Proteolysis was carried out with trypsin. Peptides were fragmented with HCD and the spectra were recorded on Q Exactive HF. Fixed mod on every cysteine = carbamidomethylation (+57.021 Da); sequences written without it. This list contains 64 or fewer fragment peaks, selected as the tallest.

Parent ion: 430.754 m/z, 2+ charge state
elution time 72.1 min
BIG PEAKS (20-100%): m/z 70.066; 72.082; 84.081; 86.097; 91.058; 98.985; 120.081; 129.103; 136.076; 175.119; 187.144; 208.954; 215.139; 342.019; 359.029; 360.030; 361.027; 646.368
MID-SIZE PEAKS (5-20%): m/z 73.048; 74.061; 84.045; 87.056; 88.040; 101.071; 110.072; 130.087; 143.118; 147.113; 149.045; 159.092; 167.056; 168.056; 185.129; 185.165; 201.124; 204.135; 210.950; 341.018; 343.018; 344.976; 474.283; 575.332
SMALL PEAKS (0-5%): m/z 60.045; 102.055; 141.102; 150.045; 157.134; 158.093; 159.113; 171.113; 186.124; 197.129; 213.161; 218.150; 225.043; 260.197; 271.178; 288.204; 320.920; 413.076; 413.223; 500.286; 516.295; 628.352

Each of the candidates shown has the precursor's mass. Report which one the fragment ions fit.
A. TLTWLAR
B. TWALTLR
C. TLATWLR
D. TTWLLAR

Answer: C
Ion matches (b and y): 3 for A, 2 for B, 6 for C and 1 for D.

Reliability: secure
Peak assignments: [(74.061, "a1"), (86.097, "imm(L/I)"), (158.093, "y1-NH3"), (159.092, "imm(W)"), (175.119, "y1"), (187.144, "a2"), (197.129, "b2-H2O"), (215.139, "b2"), (271.178, "y2-NH3"), (288.204, "y2"), (474.283, "y3"), (575.332, "y4"), (628.352, "y5-H2O"), (646.368, "y5")]